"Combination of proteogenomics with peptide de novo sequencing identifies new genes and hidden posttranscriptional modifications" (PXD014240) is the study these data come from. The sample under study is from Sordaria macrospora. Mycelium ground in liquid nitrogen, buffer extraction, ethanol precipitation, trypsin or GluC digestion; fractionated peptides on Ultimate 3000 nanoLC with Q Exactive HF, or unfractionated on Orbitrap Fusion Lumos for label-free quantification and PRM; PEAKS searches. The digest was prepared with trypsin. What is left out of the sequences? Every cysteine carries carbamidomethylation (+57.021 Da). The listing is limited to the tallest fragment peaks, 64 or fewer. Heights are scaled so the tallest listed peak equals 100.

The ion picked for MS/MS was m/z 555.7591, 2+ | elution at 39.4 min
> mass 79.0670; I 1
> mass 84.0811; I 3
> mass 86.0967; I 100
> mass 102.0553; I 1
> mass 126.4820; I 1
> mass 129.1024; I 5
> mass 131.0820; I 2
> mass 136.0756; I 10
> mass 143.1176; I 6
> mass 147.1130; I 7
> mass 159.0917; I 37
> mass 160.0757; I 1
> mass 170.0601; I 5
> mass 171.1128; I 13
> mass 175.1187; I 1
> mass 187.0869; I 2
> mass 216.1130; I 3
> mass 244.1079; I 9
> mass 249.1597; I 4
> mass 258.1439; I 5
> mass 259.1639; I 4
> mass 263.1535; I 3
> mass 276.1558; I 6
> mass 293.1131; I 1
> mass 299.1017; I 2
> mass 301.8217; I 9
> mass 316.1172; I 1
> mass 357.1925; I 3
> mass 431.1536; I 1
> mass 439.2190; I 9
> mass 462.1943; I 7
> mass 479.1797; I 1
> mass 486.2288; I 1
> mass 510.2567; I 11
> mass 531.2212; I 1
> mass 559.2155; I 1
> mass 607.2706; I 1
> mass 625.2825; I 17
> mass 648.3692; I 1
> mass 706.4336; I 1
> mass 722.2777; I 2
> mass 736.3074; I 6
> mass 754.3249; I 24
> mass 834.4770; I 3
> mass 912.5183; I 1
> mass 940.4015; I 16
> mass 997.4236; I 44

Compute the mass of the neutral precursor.
1109.504 Da, calculated as (m/z − 1.00728) × 2.

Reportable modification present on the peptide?
Modifications to report: none.

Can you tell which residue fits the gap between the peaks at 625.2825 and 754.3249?
The residue mass of glutamate (E) is 129.0426, which matches the gap of 129.0424.

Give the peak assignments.
147.11 y1
276.16 y2
439.22 y3
510.26 y4
625.28 y5
754.32 y6
940.40 y7
997.42 y8
171.11 b2
357.19 b3
129.10 y1-H2O
258.14 y2-H2O
607.27 y5-H2O
462.19 y7-NH3++
143.12 a2
216.11 GW-CO internal
244.11 GW internal
293.11 YE internal
431.15 WED internal
479.18 EDAY internal
84.08 immonium K-NH3
86.10 immonium L/I
102.06 immonium E
136.08 immonium Y
159.09 immonium W

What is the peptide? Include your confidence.
IGWEDAYEK
Certainty: 0.99

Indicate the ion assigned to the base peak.
The ion observed at m/z 86.0967 is immonium L/I. It represents the immonium ion of leucine or isoleucine.

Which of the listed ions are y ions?
y1, y2, y3, y4, y5, y6, y7 and y8.